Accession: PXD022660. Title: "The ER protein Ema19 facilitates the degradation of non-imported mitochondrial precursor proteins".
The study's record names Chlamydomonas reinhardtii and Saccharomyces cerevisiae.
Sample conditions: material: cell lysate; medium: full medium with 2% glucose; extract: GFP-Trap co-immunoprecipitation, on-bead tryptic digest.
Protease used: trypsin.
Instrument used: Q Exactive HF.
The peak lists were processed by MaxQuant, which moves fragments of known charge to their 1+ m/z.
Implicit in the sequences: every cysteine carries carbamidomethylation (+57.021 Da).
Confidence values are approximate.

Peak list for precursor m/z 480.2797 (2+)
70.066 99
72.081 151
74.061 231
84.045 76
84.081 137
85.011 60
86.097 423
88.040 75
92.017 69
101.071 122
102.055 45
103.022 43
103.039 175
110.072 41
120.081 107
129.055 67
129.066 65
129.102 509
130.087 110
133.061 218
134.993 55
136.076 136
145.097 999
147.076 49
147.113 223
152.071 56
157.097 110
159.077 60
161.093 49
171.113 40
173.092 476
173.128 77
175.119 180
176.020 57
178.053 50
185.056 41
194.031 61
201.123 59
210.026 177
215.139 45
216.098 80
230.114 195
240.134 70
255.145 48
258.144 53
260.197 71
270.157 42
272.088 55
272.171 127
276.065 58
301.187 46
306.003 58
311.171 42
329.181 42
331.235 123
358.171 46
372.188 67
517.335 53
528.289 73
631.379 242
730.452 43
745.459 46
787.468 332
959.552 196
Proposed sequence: TAGVNSVAIK (prob. 99%)
Modified residues: none
Backbone bonds with an ion: 7 of 9
Organism: Saccharomyces cerevisiae
Specificity: one end was not made by the enzyme
Order taken from the database: T1-A2, S6-V7
Explained peaks: 72.081 imm(V) | 74.061 a1 | 84.081 imm(K-NH3) | 86.097 imm(L/I) | 101.071 AG-CO internal | 129.066 AG internal | 129.102 y1-H2O | 130.087 y1-NH3 | 145.097 a2 | 147.113 y1 | 157.097 GV internal | 171.113 VA internal | 173.092 b2 | 230.114 b3 | 240.134 SVA-H2O internal | 258.144 SVA internal | 260.197 y2 | 301.187 a4 | 311.171 b4-H2O | 329.181 b4 | 331.235 y3 | 358.171 GVNS internal | 372.188 NSVA internal | 517.335 y5 | 631.379 y6 | 730.452 y7 | 787.468 y8 | 959.552 precursor